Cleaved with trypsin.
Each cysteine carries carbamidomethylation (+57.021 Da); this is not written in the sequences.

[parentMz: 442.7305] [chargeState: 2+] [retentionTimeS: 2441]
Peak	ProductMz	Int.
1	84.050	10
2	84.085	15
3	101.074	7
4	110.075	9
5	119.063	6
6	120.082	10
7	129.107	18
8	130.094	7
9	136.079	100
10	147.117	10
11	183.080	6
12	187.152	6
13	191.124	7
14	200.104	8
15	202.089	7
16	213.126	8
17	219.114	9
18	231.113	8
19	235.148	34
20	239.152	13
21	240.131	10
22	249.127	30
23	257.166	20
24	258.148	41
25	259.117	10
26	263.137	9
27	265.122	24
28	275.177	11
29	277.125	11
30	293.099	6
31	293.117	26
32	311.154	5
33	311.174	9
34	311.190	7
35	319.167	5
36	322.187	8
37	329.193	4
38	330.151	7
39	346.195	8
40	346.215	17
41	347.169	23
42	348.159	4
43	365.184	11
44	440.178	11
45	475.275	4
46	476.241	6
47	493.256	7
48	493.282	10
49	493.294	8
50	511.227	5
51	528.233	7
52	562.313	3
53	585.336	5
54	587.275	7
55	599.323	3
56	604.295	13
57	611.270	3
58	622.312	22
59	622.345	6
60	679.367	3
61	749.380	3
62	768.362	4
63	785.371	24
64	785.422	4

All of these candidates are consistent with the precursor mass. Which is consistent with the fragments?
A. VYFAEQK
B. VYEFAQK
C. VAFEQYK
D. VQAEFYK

Answer: B

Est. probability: 0.98
Fragment assignments:
120.082: imm F
235.148: a2
258.148: y2-NH3
263.137: b2
275.177: y2
346.215: y3
476.241: y4-NH3
493.282: y4
622.312: y5
768.362: y6-NH3
785.371: y6